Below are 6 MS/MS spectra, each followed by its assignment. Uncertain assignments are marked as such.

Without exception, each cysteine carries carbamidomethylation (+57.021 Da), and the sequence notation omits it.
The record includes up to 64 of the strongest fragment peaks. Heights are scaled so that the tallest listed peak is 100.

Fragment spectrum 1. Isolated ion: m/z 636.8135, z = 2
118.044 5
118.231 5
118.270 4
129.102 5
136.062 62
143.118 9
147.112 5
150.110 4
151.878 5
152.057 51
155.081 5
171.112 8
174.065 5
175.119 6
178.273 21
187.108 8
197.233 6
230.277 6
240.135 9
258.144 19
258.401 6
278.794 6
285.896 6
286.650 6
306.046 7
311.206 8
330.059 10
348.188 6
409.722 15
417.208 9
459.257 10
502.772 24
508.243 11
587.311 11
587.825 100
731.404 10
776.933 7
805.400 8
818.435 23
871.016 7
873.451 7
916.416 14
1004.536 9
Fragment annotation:
ion	m/z
y1 +K	147.112
y4 +GGS	348.188
y9	916.416
y10++ +V	508.243
b2 +GL	171.112
b3 +S	258.144
y1-H2O	129.102
y5-H3PO4	417.208
y8-H3PO4	731.404
y9-H3PO4	818.435
y9-H3PO4++	409.722
y10-H3PO4++	459.257
y11-H3PO4	1004.536
y11-H3PO4++	502.772
b3-H2O	240.135
a2	143.118
prec-H3PO4++	587.825
SV internal	187.108
Peptide: GLSVSSVKS[Phospho]GGSK
Conf.: 0.55
Competing matches: GLSVSS[Phospho]VKSGGSK (prob. 0.25); GLSVSSVKSGGS[Phospho]K (prob. 0.10); GLSVS[Phospho]SVKSGGSK (prob. 0.05)

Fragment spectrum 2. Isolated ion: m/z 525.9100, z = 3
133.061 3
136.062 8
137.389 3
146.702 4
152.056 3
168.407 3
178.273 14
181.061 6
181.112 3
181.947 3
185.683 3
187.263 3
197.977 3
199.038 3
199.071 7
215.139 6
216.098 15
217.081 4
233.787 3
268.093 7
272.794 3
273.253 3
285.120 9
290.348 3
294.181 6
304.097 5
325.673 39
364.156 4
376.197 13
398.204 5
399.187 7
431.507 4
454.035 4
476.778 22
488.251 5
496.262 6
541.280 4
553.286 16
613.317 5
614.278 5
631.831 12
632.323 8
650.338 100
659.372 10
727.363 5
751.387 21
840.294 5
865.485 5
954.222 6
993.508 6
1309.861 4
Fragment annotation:
ion	m/z
y4	496.262
y5 +G	553.286
y6 +P	650.338
y6++	325.673
y7 +T	751.387
y7++	376.197
y9 +EI	993.508
b2 +SQ	216.098
y6-H2O	632.323
y9-H2O++	488.251
y12-H3PO4++	631.831
b2-NH3	199.071
b3-H3PO4	285.120
b4-H3PO4	398.204
b6-H3PO4	614.278
b7-H3PO4	727.363
IT internal	215.139
SE internal	217.081
Peptide: SQS[Phospho]LSEITPGPHSR
Conf.: 0.85
Competing matches: SQSLS[Phospho]EITPGPHSR (prob. 0.15)
Bond coverage: 6 of 13
Stretches of unproven order: S1-Q2, S3-S5, E6-I7, P11-R14

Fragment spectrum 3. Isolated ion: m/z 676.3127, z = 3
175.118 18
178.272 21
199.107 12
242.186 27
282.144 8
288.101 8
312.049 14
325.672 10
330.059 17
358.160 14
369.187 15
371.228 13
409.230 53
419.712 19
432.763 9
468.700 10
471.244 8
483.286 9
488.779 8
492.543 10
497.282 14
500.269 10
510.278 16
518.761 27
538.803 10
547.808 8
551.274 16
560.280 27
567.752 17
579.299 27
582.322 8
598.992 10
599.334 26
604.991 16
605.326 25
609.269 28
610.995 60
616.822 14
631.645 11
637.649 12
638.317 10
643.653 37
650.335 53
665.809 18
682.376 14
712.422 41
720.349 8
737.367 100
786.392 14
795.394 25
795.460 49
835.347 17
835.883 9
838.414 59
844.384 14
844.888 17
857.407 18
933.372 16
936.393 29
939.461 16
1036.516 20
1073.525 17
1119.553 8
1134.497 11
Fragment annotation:
ion	m/z
y1 +R	175.118
y3 +PH	409.230
y4 +T	510.278
y7 +SAS[Phospho]	835.347
y8 +T	936.393
y8++	468.700
y10 +PT	1134.497
y10++	567.752
b2 +LK	242.186
b3 +E	371.228
b4 +E	500.269
b5 +V	599.334
b6 +L	712.422
y5-H3PO4	579.299
y6-H3PO4	650.335
y6-H3PO4++	325.672
y7-H3PO4	737.367
y7-H3PO4++	369.187
y8-H3PO4	838.414
y8-H3PO4++	419.712
y9-H3PO4	939.461
y10-H3PO4	1036.516
y10-H3PO4++	518.761
y11-H3PO4++	609.269
y12-H3PO4++	665.809
y15-H3PO4++	844.384
b7-H3PO4	795.460
b9-H2O	1073.525
b9-H3PO4++	497.282
b10-H3PO4++	547.808
prec-H3PO4+++	643.653
PT internal	199.107
EEV internal	358.160
EEVL internal	471.244
y15-H3PO4++ M+1	844.888
Peptide: LKEEVLT[Phospho]PTTSAS[Phospho]TPHR
Conf.: 0.90
Competing matches: LKEEVLT[Phospho]PTTSAST[Phospho]PHR (prob. 0.10)
Bond coverage: 11 of 16
Stretches of unproven order: L1-K2, P8-T9, S11-S13, P15-H16

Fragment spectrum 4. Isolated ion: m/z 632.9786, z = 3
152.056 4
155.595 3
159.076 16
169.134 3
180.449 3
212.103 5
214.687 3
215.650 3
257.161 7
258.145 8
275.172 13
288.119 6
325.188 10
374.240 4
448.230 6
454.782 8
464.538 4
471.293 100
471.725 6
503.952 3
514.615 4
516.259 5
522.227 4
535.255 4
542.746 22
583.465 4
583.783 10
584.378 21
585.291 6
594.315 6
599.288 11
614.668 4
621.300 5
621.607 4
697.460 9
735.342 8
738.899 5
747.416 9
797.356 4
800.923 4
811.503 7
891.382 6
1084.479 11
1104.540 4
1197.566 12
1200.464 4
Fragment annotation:
ion	m/z
y2 +QK	275.172
y3 +V	374.240
y4 +P	471.293
y5 +I	584.378
y6 +L	697.460
y7 +N	811.503
y8++ +P	454.782
b2 +SA	159.076
b3 +E	288.119
b5 +PH	522.227
b6 +V	621.300
b7 +N	735.342
b11	1200.464
y2-H2O	257.161
y2-NH3	258.145
PN internal	212.103
PNL internal	325.188
PHVN internal	448.230
PHVNS internal	535.255
Peptide: SAEPHVNSS[Phospho]PNLIPVQK
Conf.: 0.65
Competing matches: SAEPHVNS[Phospho]SPNLIPVQK (prob. 0.30)

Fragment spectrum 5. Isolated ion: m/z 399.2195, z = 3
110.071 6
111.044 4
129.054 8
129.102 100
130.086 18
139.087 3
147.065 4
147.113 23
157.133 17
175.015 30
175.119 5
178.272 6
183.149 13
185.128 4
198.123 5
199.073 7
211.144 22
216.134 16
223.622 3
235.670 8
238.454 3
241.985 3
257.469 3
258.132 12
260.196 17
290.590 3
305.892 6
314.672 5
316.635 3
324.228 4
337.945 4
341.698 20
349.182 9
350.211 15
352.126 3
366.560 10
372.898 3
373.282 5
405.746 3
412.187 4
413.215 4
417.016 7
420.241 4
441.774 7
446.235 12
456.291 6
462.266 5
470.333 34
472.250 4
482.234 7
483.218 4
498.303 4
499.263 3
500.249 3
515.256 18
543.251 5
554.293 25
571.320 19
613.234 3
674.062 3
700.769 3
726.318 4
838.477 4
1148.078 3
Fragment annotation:
ion	m/z
y1 +K	147.113
y2 +I	260.196
y3 +I	373.282
y4 +P	470.333
y4++	235.670
b2 +SK	216.134
b6	726.318
b7++ +P	412.187
y1-H2O	129.102
y1-NH3	130.086
y8-H3PO4++	441.774
b2-H2O	198.123
b5-H3PO4	500.249
b6-H3PO4++	314.672
b8-H3PO4	838.477
prec-H3PO4+++	366.560
PII internal	324.228
Peptide: SKSNT[Phospho]KPIIK
Conf.: 0.60
Competing matches: SKS[Phospho]NTKPIIK (prob. 0.35)

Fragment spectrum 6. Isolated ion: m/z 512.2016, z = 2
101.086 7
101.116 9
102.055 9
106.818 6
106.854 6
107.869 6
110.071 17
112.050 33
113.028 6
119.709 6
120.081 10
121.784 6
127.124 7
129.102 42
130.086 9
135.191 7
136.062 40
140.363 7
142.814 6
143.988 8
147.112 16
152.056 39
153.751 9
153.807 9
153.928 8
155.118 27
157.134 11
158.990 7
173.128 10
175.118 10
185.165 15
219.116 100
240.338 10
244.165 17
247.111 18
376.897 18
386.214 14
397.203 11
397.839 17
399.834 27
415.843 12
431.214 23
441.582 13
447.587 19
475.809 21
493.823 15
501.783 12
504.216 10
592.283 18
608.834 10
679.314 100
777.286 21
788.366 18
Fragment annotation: no assignments
Peptide: unidentified

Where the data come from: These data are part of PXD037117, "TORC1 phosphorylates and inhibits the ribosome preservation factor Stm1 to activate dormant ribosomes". Organisms in this study: Saccharomyces cerevisiae and Homo sapiens. Mass spectrometer: Orbitrap Fusion Lumos.